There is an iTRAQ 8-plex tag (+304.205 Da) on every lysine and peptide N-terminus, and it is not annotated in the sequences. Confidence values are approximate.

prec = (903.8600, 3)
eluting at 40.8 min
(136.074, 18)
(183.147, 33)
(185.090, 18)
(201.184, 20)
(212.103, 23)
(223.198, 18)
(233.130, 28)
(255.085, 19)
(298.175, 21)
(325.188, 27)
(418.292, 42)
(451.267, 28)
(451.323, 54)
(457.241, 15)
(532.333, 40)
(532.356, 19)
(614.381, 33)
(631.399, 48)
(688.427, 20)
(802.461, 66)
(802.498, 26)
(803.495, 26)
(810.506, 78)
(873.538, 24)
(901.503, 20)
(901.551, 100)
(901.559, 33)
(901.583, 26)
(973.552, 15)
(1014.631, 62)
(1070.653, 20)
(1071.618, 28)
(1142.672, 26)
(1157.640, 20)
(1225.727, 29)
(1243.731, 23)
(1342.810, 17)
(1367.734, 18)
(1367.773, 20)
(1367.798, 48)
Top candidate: INVGNVLQTVPISPYPVYK
Conf.: high
Mods: only the fixed ones; Calculated mass: 2708.5726 Da; Explained intensity: 65%; Cleavages seen: 15 of 18; Protein match: Uncharacterized protein (TEU_02900, A0A097QSB0); Protein positions: 84-102; Measured neutral mass: 2708.558 Da; Stretches of unproven order: P11-I12, S13-P14, P16-V17
Fragment ions: 136.074 [immonium Y] | 185.090 [internal SP] | 298.175 [internal TVP] | 418.292 [b1] | 451.323 [y1] | 457.241 [internal PYPV] | 532.333 [b2] | 614.381 [y2] | 631.399 [b3] | 688.427 [b4] | 802.461 [b5] | 810.506 [y4] | 873.538 [a6] | 901.551 [b6] | 973.552 [y5] | 1014.631 [b7] | 1142.672 [b8] | 1157.640 [y7] | 1225.727 [b9-H2O] | 1243.731 [b9] | 1342.810 [b10] | 1367.798 [y9]

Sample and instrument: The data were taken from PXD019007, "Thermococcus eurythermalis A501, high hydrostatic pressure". The sample was prepared from Thermococcus eurythermalis. The sample: strain: A501; material: cells; medium: Thermococcales rich medium; genome: CP008887-CP008888. Cleavage enzyme: trypsin. The spectra were recorded on TripleTOF 5600.